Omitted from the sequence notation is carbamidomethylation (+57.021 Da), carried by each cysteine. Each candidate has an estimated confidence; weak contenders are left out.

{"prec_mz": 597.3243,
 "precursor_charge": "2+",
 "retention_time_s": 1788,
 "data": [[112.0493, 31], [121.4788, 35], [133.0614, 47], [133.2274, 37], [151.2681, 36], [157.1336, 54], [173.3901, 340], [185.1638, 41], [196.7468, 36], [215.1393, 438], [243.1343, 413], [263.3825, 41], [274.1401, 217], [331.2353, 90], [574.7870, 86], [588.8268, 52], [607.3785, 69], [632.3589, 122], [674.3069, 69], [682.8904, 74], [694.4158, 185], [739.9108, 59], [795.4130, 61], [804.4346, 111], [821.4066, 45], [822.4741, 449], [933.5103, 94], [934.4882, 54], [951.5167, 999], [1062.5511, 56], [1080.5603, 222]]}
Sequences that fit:
- LEEGASYLALK, probability 0.99
Molecular formula: C54H88N12O18
Mass error: +0.1 ppm
Matched intensity: 66%
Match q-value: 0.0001
Protein match: 1-acyl-sn-glycerol-3-phosphate acyltransferase (plsC2, A0A0D8FSB2)
Observed mass: 1192.634 Da
Residues the ladder does not order: G4-A5, Y7-L8, A9-K11
Annotation: y3 = 331.2353; y5 = 607.3785; y6 = 694.4158; y8 = 822.4741; y9 = 951.5167; y10 = 1080.5603; b2 = 243.1343; y9-H2O = 933.5103; y9-NH3 = 934.4882; y10-H2O = 1062.5511; a2 = 215.1393

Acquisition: The sample analysed here came from Ferrimicrobium acidiphilum DSM 19497. Experimental condition: run type: fraction series; strain: DSM 19497; material: cells; fraction: basic reverse phase fraction 08. Digestion of the proteins employed trypsin. The peptide ions were fragmented by HCD; the mass spectrometer was Orbitrap Fusion.